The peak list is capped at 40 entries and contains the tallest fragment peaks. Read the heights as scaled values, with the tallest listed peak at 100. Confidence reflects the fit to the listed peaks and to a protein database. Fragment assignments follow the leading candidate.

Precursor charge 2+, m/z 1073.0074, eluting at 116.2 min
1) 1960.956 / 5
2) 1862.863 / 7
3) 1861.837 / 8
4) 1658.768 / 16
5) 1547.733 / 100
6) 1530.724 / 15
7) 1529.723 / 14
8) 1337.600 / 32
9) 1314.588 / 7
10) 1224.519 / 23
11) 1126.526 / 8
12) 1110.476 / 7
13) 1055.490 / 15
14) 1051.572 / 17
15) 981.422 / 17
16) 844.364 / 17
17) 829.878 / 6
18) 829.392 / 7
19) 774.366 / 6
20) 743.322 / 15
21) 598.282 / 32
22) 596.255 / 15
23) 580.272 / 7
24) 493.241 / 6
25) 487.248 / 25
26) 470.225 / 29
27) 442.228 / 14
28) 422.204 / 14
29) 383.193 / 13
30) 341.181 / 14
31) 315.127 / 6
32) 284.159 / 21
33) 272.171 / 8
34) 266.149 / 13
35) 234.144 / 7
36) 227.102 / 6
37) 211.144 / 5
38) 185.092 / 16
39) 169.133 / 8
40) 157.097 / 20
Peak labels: 234.144 [y2] | 422.204 [y4] | 493.241 [y5] | 596.255 [y6] | 743.322 [y7] | 844.364 [y8] | 981.422 [y9] | 1110.476 [y10] | 1224.519 [y11] | 1337.600 [y12] | 1547.733 [y14] | 774.366 [y14(2+)] | 1861.837 [y17] | 1960.956 [y18] | 185.092 [b2] | 284.159 [b3] | 341.181 [b4] | 470.225 [b5] | 598.282 [b6] | 1529.723 [y14-H2O] | 1530.724 [y14-NH3] | 1658.768 [y15-NH3] | 829.392 [y15-H2O(2+)] | 829.878 [y15-NH3(2+)] | 266.149 [b3-H2O] | 580.272 [b6-H2O] | 157.097 [a2] | 442.228 [a5] | 211.144 [int(PI)] | 315.127 [int(GEQ)] | 383.193 [int(PVGE)]
Candidates, best first:
1. SPVGEQPILNEHTFCAGMSK: very high
Mods: none
Monoisotopic mass: 2144.0031 Da
Precursor error: -1.3 ppm
Share of listed intensity explained: 84%
Bond coverage: 15 of 19
Stretches of unproven order: S1-P2, P7-I8, G17-M18, S19-K20

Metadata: The study's record names Macaca mulatta and Rattus norvegicus. Experimental condition: material: dorsolateral prefrontal cortex; time: 25.3 years of age; age group: aged; extract: heat-stable fraction, total lysate (unenriched). The protein sample was treated with trypsin for digestion. The instrument in this experiment was Q Exactive.